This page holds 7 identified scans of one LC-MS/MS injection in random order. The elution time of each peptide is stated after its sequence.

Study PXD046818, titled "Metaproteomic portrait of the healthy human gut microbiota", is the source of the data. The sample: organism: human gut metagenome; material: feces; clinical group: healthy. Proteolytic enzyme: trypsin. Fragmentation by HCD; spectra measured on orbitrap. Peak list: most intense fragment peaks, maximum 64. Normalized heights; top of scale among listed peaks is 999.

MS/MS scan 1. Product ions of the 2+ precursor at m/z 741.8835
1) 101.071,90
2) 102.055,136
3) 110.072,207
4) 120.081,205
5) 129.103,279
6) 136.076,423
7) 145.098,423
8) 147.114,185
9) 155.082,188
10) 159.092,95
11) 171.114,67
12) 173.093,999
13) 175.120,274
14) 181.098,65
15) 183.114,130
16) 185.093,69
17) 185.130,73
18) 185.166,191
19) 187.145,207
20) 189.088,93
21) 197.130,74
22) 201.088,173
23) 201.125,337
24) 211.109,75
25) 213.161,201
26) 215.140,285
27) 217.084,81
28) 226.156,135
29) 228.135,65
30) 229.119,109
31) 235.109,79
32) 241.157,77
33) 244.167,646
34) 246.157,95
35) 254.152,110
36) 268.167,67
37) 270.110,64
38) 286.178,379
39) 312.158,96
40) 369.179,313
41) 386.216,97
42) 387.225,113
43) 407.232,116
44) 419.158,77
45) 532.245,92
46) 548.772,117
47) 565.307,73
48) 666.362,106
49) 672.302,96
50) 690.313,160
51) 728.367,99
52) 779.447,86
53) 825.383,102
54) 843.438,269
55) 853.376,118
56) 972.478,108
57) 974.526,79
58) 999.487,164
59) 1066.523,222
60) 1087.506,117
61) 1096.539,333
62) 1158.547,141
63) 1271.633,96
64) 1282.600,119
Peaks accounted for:
- y1, 147.114
- y2, 244.167
- y3, 407.232
- y5, 565.307
- y6, 728.367
- y9, 999.487
- y10, 1096.539
- y10^2, 548.772
- b2, 173.093
- b3, 286.178
- b4, 387.225
- y1-18, 129.103
- y2-18, 226.156
- y7-18, 825.383
- b2-18, 155.082
- b3-18, 268.167
- a2, 145.098
- internal AL, 185.130
- internal LT-28, 187.145
- internal LT-18, 197.130
- internal LT, 215.140
- internal AY, 235.109
- internal PGV, 254.152
- internal PGVD, 369.179
- internal PGVDY, 532.245
- immonium Y, 136.076
Plausible peptides: {"TALTPGVDYSAYPK": 0.99}
Eluted at 167.5 min

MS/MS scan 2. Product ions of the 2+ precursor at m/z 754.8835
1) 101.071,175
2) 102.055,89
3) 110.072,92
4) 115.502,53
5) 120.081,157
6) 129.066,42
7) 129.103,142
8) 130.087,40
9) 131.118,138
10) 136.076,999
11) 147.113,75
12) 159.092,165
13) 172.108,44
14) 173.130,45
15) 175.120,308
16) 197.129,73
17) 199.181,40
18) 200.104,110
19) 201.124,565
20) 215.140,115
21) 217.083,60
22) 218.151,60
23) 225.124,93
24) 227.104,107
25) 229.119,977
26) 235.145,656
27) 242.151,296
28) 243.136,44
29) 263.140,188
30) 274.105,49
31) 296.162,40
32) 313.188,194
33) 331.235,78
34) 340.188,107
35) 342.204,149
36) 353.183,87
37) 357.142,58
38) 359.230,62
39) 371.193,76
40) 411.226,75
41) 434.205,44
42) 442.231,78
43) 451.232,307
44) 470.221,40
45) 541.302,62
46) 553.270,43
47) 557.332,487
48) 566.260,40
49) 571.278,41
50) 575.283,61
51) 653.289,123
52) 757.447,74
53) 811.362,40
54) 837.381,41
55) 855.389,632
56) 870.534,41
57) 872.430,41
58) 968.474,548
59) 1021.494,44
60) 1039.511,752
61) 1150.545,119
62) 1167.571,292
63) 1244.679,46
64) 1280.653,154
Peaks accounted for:
- y1, 175.120
- y3, 451.232
- y4, 566.260
- y5, 653.289
- y7, 855.389
- y8, 968.474
- y9, 1039.511
- y10, 1167.571
- y11, 1280.653
- b2, 229.119
- b3, 342.204
- b5, 541.302
- y3-17, 434.205
- y7-18, 837.381
- y9-18, 1021.494
- y10-17, 1150.545
- y10-18^2, 575.283
- a2, 201.124
- internal QA-28, 172.108
- internal LT-18, 197.129
- internal QA, 200.104
- internal LT, 215.140
- internal EL-18, 225.124
- internal LQ, 242.151
- internal EL, 243.136
- internal LQA, 313.188
- internal ELQ-18, 353.183
- internal ELQ, 371.193
- internal ELQA, 442.231
- immonium Q, 101.071
- immonium E, 102.055
- immonium F, 120.081
Plausible peptides: {"VELQALTTSDFER": 0.99}
Eluted at 198.5 min

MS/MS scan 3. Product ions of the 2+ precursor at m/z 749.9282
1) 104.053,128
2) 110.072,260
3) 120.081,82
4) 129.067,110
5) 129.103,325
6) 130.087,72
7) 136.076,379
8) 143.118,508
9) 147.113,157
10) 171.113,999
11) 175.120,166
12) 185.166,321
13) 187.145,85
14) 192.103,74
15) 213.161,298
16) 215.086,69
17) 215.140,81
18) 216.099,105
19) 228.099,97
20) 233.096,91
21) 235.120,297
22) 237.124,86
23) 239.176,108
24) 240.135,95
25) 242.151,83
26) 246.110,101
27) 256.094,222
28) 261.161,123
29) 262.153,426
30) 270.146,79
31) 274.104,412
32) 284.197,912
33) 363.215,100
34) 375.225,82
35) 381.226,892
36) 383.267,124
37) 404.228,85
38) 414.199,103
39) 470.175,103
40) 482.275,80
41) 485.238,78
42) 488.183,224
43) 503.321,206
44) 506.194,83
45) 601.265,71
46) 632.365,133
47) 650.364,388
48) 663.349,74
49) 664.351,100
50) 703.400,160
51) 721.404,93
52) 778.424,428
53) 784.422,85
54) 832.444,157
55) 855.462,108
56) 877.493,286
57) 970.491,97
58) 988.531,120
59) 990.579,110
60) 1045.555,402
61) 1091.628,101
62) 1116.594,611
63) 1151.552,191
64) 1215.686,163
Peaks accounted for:
- y1, 147.113
- y3, 375.225
- y4, 503.321
- y5, 632.365
- y6, 703.400
- y7, 832.444
- y9, 988.531
- y10, 1045.555
- y11, 1116.594
- b2, 171.113
- b3, 284.197
- b4, 383.267
- y1-18, 129.103
- y1-17, 130.087
- a2, 143.118
Plausible peptides: {"AVLVAGGVEAEKLDK": 0.99}
Probably mixed in: DGTMTLVGAPATPHK (2+), giving b3 274.104, y3 381.226, y4 482.275, b5 506.194, y6 650.364, y7 721.404, y8 778.424, y9 877.493, y10 990.579, y11 1091.628
Eluted at 139.7 min

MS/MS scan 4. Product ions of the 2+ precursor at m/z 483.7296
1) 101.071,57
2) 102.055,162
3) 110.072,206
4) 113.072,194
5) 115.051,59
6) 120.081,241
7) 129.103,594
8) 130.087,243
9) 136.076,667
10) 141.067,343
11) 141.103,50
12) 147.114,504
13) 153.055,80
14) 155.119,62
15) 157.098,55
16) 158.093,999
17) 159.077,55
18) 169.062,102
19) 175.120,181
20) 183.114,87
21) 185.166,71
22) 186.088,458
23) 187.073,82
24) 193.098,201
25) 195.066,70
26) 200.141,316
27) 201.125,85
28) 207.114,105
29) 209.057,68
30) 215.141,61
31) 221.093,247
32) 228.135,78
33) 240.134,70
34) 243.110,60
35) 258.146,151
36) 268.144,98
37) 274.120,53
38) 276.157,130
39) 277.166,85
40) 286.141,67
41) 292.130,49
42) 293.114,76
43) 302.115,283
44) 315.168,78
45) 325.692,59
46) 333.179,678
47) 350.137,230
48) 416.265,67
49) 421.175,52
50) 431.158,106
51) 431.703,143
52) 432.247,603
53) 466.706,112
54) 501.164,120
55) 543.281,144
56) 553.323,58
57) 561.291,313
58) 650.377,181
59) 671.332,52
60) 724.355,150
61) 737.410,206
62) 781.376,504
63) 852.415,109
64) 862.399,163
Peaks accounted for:
- y1, 147.114
- y2, 276.157
- y3, 333.179
- y4, 432.247
- y5, 561.291
- y6, 724.355
- y7, 781.376
- y8, 852.415
- b2, 186.088
- b3, 243.110
- y1-18, 129.103
- y1-17, 130.087
- y2-18, 258.146
- y3-18, 315.168
- y5-18, 543.281
- b2-17, 169.062
- a2, 158.093
- internal VG, 157.098
- internal GE-28, 159.077
- internal GE, 187.073
- internal GY-28, 193.098
- internal GY, 221.093
- internal EVG, 286.141
- internal AGY, 292.130
- internal YE, 293.114
- internal GYE, 350.137
- internal AGYE, 421.175
- immonium E, 102.055
- immonium Y, 136.076
Plausible peptides: {"NAGYEVGEK": 0.99}
Eluted at 75.6 min

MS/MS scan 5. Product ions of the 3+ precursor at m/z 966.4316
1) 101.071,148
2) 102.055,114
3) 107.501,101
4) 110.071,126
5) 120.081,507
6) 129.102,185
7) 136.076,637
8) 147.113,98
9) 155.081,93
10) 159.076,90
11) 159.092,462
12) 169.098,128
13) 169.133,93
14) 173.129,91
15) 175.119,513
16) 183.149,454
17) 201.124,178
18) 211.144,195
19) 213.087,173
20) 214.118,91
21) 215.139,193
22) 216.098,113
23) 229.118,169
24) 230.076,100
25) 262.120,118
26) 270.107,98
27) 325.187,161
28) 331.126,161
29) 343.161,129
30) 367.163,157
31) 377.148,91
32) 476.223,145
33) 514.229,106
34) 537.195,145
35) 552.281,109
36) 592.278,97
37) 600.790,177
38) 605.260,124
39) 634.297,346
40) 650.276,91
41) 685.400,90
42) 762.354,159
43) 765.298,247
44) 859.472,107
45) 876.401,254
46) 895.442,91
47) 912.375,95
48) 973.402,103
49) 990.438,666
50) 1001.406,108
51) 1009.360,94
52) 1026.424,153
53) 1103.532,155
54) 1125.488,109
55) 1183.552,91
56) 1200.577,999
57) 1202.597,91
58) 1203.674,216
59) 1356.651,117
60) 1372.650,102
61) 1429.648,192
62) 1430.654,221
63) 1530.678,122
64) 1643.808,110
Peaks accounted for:
- y1, 175.119
- y3, 476.223
- y5, 634.297
- y6, 762.354
- y7, 876.401
- y8, 990.438
- y9, 1103.532
- y10, 1200.577
- y10^2, 600.790
- y12, 1372.650
- y13, 1429.648
- y14, 1530.678
- y15, 1643.808
- b5, 537.195
- b6, 650.276
- b7, 765.298
- b8, 912.375
- b9, 1026.424
- b10, 1125.488
- y8-17, 973.402
- y10-17, 1183.552
- y10-17^2, 592.278
- internal TG, 159.076
- internal PI-28, 183.149
- internal DL-28, 201.124
- internal PI, 211.144
- internal DP, 213.087
- internal NV, 214.118
- internal LT, 215.139
- internal TGG, 216.098
- internal DL, 229.118
- internal ND, 230.076
- internal FN, 262.120
- internal GDP, 270.107
- internal PIN, 325.187
- internal TGGD, 331.126
- internal NDL, 343.161
- internal DFN, 377.148
- immonium Q, 101.071
- immonium E, 102.055
- immonium F, 120.081
- immonium Y, 136.076
- immonium W, 159.092
- y13 iso1, 1430.654
Plausible peptides: {"YGSNDLDFNVELTGGDPINNQGTWDR": 0.90}
Eluted at 250.8 min

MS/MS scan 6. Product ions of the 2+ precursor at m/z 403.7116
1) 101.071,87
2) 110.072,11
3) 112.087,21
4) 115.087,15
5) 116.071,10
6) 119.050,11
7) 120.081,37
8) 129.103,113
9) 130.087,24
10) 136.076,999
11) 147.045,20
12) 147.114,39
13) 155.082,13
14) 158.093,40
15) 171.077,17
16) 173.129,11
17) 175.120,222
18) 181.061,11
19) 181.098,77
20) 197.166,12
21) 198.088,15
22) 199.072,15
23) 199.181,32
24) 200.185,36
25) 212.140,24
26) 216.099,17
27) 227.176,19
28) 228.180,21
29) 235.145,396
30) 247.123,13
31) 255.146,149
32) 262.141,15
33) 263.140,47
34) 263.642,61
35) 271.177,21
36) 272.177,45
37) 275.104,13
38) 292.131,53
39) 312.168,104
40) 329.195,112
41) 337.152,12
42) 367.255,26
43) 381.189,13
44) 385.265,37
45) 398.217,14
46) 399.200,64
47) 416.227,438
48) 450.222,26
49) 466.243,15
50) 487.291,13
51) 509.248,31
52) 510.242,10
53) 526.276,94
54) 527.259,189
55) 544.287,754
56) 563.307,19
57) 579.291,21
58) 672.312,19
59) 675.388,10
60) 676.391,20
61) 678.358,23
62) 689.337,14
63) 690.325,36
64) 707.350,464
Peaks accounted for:
- y1, 175.120
- y2, 272.177
- y3, 329.195
- y4, 416.227
- y5, 544.287
- y6, 707.350
- b2, 263.140
- y1-17, 158.093
- y2-17, 255.146
- y3-17, 312.168
- y4-18, 398.217
- y4-17, 399.200
- y5-18, 526.276
- y5-17, 527.259
- y5-18^2, 263.642
- y6-18, 689.337
- y6-17, 690.325
- a2, 235.145
- internal GP, 155.082
- internal QS-18, 198.088
- internal QS, 216.099
- internal YQ, 292.131
- immonium Q, 101.071
- immonium R-17, 112.087
- immonium Y, 136.076
Plausible peptides: {"VYQSGPR": 0.99}
Eluted at 54.4 min

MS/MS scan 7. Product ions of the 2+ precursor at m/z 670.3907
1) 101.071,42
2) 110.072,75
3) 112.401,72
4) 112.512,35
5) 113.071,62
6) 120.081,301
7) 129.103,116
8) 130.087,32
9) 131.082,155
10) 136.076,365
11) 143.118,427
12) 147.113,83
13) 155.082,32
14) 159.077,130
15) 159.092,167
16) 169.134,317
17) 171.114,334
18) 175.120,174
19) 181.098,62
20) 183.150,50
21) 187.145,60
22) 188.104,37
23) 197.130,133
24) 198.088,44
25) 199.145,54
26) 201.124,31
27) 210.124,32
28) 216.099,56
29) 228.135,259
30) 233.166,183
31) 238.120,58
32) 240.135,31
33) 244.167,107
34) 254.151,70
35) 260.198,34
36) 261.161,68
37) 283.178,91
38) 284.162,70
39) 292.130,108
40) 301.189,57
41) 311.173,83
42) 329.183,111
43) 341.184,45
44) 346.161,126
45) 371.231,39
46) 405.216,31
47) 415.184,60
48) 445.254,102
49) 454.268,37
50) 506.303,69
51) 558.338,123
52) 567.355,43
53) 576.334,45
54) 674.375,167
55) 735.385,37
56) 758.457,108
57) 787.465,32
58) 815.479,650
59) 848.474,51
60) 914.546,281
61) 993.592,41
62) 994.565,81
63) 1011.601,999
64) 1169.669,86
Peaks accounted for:
- y1, 175.120
- y4, 445.254
- y5, 558.338
- y7, 758.457
- y8, 815.479
- y9, 914.546
- y10, 1011.601
- y10^2, 506.303
- y12, 1169.669
- b2, 171.114
- b3, 228.135
- b4, 329.183
- y10-18, 993.592
- y10-17, 994.565
- y12-18^2, 576.334
- b3-18, 210.124
- b4-18, 311.173
- a2, 143.118
- a4, 301.189
- internal GT-28, 131.082
- internal GT, 159.077
- internal PV-28, 169.134
- internal PV, 197.130
- internal SL, 201.124
- internal PVG, 254.151
- internal PVGS, 341.184
- internal GSLL, 371.231
- internal PVGSL, 454.268
- internal PVGSLL, 567.355
Plausible peptides: {"GLGTPVGSLLVGNR": 0.99}
Eluted at 200.7 min